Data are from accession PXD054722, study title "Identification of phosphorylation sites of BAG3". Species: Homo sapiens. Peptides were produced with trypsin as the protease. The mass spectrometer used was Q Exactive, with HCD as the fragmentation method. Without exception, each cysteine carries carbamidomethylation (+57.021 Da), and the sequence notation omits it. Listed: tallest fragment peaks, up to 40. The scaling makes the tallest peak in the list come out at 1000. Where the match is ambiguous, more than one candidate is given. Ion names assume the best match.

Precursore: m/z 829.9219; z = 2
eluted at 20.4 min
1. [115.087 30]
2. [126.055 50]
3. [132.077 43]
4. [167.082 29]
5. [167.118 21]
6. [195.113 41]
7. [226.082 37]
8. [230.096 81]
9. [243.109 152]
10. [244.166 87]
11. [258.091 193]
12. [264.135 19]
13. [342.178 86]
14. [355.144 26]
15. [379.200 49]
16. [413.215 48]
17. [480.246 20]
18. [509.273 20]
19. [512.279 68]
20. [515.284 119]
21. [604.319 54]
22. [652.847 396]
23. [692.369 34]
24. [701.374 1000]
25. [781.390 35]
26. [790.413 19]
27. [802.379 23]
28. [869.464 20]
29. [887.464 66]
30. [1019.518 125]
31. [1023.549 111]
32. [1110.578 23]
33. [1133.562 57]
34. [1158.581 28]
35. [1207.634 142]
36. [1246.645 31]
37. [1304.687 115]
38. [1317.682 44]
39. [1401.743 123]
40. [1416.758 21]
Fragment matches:
m/z 244.166: y2
m/z 515.284: y5
m/z 1023.549: y11
m/z 512.279: y11(2+)
m/z 1110.578: y12
m/z 1207.634: y13
m/z 604.319: y13(2+)
m/z 1304.687: y14
m/z 652.847: y14(2+)
m/z 1401.743: y15
m/z 701.374: y15(2+)
m/z 781.390: y16(2+)
m/z 258.091: b2
m/z 355.144: b3
m/z 692.369: y15-H2O(2+)
m/z 230.096: a2
m/z 167.118: int. PP-CO
m/z 195.113: int. PP
m/z 379.200: int. PPPS
m/z 509.273: int. PGPSAV
Best match: PCPPPSPGPSAVPSSPK, 90%
Modified residues: only the fixed ones | Chemical formula: C73H115N19O23S | Error: +9.6 ppm | Backbone bonds with an ion: 8 of 16 | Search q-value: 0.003 | Protein's organism: Homo sapiens | Observed mass: 1657.829 Da | Specificity: one end was not made by the enzyme | Order taken from the database: P7-V12, P13-S15, P16-K17